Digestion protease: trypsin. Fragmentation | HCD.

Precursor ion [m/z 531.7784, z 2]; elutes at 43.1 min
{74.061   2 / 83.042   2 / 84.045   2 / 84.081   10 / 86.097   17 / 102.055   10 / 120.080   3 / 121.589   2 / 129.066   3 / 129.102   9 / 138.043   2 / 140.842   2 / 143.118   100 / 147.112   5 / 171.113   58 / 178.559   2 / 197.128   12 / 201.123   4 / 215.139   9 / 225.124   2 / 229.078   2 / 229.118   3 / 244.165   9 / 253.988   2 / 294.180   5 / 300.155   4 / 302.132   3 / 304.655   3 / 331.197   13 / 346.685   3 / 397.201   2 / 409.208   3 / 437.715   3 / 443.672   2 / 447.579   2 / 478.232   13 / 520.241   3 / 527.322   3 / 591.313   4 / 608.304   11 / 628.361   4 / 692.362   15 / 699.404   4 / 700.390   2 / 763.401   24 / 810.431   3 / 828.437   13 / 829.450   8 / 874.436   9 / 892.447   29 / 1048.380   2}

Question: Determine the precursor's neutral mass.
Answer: Take the m/z, subtract 1.00728, multiply what remains by 2, and you get 1061.542 Da.

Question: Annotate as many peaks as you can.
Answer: 74.06 (imm. T), 84.05 (imm. E-H2O), 84.08 (imm. K-NH3), 86.10 (imm. L/I), 102.06 (imm. E), 129.10 (y1-H2O), 143.12 (a2), 147.11 (y1), 171.11 (b2), 197.13 (int TL-H2O), 201.12 (int VE-CO), 215.14 (int TL), 229.12 (int VE), 244.17 (y2), 300.16 (b3), 302.13 (int EAT), 331.20 (y3), 346.69 (y6++), 437.72 (y8-H2O++), 478.23 (y4), 591.31 (y5), 628.36 (y6-CH4SO), 692.36 (y6), 699.40 (y7-CH4SO), 763.40 (y7), 874.44 (y8-H2O), 892.45 (y8)

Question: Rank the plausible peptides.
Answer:
- AVEATLM[Oxidation]SPK | 99%

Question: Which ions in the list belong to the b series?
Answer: b2 and b3.